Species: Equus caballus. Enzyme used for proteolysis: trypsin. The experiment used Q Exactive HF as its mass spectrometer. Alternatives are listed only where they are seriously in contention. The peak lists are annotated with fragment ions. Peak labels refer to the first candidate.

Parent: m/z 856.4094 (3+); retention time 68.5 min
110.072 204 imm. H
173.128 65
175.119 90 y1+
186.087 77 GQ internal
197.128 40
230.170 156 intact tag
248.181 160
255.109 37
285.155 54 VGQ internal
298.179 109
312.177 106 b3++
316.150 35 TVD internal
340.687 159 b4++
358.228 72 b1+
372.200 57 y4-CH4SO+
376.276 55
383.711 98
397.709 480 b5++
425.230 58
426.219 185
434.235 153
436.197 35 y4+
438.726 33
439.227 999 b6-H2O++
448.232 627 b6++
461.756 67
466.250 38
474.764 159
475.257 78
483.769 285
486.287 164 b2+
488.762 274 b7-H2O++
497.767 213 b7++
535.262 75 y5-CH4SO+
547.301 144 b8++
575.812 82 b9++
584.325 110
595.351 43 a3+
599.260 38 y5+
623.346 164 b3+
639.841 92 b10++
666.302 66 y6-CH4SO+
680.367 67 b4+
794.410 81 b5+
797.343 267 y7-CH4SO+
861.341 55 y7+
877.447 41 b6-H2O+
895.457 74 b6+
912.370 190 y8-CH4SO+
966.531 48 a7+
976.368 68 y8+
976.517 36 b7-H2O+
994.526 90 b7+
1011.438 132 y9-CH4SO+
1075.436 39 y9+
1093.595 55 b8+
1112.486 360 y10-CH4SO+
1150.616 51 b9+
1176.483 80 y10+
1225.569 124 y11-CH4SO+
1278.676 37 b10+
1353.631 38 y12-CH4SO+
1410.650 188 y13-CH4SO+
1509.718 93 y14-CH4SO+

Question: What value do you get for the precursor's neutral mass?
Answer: Computed: 2566.206 Da. Method: (m/z − 1.00728) × 3.

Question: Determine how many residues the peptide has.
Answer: 21 amino acid residues.

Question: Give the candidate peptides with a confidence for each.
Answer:
  (tmt)-QQHGNTVVGQITVDMMYGGM(ox)R | very strong

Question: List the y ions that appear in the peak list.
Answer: y1, y4, y5, y7, y8, y9 and y10.

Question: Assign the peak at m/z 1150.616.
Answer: Peak m/z 1150.616 -> b9+: the first 9 residues (QQHGNTVVG), charge 1+.